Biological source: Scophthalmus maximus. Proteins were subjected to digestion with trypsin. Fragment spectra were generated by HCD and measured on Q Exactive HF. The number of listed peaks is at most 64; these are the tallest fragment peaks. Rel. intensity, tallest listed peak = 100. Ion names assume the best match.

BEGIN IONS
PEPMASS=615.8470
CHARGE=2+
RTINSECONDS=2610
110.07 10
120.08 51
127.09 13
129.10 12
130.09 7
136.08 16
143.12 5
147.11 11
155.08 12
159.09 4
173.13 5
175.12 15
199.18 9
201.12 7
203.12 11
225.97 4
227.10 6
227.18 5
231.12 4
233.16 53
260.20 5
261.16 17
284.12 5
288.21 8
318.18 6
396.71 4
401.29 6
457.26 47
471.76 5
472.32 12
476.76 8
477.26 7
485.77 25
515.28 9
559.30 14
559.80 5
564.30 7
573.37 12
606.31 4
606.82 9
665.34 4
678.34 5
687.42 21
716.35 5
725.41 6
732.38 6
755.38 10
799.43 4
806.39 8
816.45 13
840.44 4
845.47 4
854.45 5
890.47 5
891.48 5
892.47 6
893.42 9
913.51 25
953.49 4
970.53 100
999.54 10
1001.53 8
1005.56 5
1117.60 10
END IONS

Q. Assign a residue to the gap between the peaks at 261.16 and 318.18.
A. The distance between the peaks is 57.02, which fits the residue mass of glycine (G), 57.02.

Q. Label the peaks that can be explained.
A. 175.12 y1 +R | 288.21 y2 +I | 401.29 y3 +L | 472.32 y4 +A | 573.37 y5 +T | 687.42 y6 +N | 816.45 y7 +E | 913.51 y8 +P | 457.26 y8^2+ | 970.53 y9 +G | 485.77 y9^2+ | 1117.60 y10 +F | 559.30 y10^2+ | 261.16 b2 +LF | 318.18 b3 +G | 799.43 y7-17 | 476.76 y9-18^2+ | 477.26 y9-17^2+ | 233.16 a2 | 127.09 internal-GP-28 | 155.08 internal-GP | 199.18 internal-LI-28 | 227.10 internal-PE | 227.18 internal-LI | 284.12 internal-GPE | 120.08 F immonium

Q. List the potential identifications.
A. LFGPENTALIR (99%)

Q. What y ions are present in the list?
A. y1, y2, y3, y4, y5, y6, y7, y8, y9 and y10.

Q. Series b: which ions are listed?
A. b2 and b3.

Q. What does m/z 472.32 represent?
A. m/z 472.32 is due to y4, that is, the last 4 residues (ALIR), charge 1+.